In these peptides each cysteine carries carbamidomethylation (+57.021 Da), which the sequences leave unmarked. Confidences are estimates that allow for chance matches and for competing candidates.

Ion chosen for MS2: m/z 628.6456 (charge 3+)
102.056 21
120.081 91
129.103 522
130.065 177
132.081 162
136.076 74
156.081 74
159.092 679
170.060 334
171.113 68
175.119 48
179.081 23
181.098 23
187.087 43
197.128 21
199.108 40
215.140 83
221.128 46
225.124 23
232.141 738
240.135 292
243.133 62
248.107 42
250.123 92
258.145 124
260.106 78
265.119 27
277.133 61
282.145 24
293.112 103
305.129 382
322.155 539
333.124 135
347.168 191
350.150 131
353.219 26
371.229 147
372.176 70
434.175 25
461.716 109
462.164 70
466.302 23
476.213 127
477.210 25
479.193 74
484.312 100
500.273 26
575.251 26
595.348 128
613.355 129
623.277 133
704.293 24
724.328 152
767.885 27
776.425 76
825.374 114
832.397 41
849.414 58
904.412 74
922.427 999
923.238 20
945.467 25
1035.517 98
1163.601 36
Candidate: WYEIEKIPTTFEN(+0.98)GR (near certain)
Formula: C87H126N20O27 | Precursor mass error: +2.6 ppm | Bonds covered: 12 of 14 | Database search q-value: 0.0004 | Protein: Apolipoprotein D (APOD, P05090) | Position in protein: 46-60 | Species: Homo sapiens | Observed mass: 1882.915 Da
Marked peaks:
175.119	y1
232.141	y2
347.168	y3
476.213	y4
623.277	y5
724.328	y6
825.374	y7
922.427	y8
461.716	y8^2
1035.517	y9
1163.601	y10
767.885	y13^2
350.150	b2
479.193	b3
849.414	b6
904.412	y8-18
832.397	b6-17
945.467	b7-17
322.155	a2
171.113	internal PT-28
181.098	internal PT-18
199.108	internal PT
215.140	internal EI-28
225.124	internal EI-18
240.135	internal EK-18
243.133	internal EI
258.145	internal EK
265.119	internal YE-28
293.112	internal YE
353.219	internal IEK-18
371.229	internal IEK
372.176	internal EIE
484.312	internal IEKI
500.273	internal EIEK
102.056	E immonium
120.081	F immonium
136.076	Y immonium
159.092	W immonium

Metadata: Source species: Homo sapiens. Sample conditions: material: HDL from plasma; clinical group: healthy control (potential kidney donor). Proteins were subjected to digestion with trypsin. The instrument in this experiment was Q Exactive.